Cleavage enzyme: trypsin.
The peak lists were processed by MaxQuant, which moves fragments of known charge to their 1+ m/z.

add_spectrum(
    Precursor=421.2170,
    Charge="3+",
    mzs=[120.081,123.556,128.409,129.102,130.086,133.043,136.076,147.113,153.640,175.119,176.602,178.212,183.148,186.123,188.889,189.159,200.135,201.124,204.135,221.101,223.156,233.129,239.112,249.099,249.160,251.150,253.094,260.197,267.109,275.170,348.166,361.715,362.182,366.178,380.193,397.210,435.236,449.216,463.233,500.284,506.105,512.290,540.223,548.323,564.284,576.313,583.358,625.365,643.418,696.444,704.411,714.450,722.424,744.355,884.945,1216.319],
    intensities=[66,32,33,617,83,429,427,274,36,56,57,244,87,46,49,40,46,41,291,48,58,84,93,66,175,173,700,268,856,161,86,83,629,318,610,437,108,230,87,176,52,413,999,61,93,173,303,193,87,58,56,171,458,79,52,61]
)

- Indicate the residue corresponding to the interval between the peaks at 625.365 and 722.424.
  The gap amounts to 97.059; the matching residue is proline (P) at residue mass 97.053.

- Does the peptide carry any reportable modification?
  Yes, carbamidomethylation on C4.

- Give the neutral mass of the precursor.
  By the relation M = (m/z − 1.00728) × 3, M is 1260.629 Da.

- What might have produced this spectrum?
  HELC(+57.02)PLDHLK
Certainty: near certain

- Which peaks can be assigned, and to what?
  129.102 = y1-H2O | 130.086 = y1-NH3 | 133.043 = immonium C(cam) | 147.113 = y1 | 223.156 = internal HL-CO | 239.112 = a2 | 249.099 = b2-H2O | 251.150 = internal HL | 253.094 = internal DH | 260.197 = y2 | 267.109 = b2 | 361.715 = y6++ | 362.182 = b3-H2O | 366.178 = internal LDH | 380.193 = b3 | 463.233 = internal PLDH | 540.223 = b4 | 576.313 = internal PLDHL | 625.365 = y5 | 704.411 = y6-H2O | 722.424 = y6

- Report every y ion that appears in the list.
  y1, y2, y5 and y6.